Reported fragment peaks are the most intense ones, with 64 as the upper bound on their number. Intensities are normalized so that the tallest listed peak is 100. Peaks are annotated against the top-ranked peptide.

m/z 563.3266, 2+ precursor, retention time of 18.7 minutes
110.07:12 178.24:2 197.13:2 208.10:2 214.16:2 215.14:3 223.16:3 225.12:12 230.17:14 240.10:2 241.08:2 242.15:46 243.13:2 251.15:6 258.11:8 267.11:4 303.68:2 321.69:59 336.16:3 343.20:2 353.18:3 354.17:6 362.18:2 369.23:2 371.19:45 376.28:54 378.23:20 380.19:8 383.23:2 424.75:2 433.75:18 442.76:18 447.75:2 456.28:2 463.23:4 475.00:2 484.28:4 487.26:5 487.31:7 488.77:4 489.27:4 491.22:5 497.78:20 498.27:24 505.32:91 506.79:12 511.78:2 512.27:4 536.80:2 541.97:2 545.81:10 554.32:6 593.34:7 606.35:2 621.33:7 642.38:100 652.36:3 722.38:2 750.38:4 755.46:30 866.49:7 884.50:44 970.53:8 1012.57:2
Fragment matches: 110.07 [Imm-H] | 214.16 [a2] | 215.14 [internal-EL-CO] | 223.16 [internal-LH-CO] | 225.12 [b2-NH3] | 230.17 [tag ion] | 240.10 [internal-QE-H2O] | 242.15 [b2] | 243.13 [internal-EL] | 251.15 [internal-LH] | 258.11 [internal-QE] | 267.11 [internal-HE] | 343.20 [a3] | 353.18 [b3-H2O] | 354.17 [b3-NH3] | 362.18 [internal-ELH-H2O] | 369.23 [y4-H2O(2+)] | 371.19 [b3] | 376.28 [y1] | 378.23 [y4(2+)] | 380.19 [internal-ELH] | 433.75 [y5-H2O(2+)] | 442.76 [y5(2+)] | 456.28 [a4] | 484.28 [b4] | 487.31 [y2-H2O] | 497.78 [y6-H2O(2+)] | 498.27 [y6-NH3(2+)] | 505.32 [y2] | 506.79 [y6(2+)] | 554.32 [precursor-H2O(2+)] | 593.34 [a5] | 621.33 [b5] | 642.38 [y3] | 722.38 [a6] | 750.38 [b6] | 755.46 [y4] | 866.49 [y5-H2O] | 884.50 [y5] | 1012.57 [y6]
Assignment: LQELHEK[TMT6plex]
How sure: confident
PTMs: a TMT 6/10/11-plex tag on K7 | Error: -0.5 ppm | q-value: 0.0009 | Protein match: Apolipoprotein A-I (APOA1, A0ABI7YH13) | Protein positions: 207-213 | Taxon: Felis catus

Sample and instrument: Taxonomy: Felis catus. The sample: material: kidney medulla. Enzyme used for proteolysis: trypsin. Measurements were performed with Orbitrap Fusion Lumos as the instrument.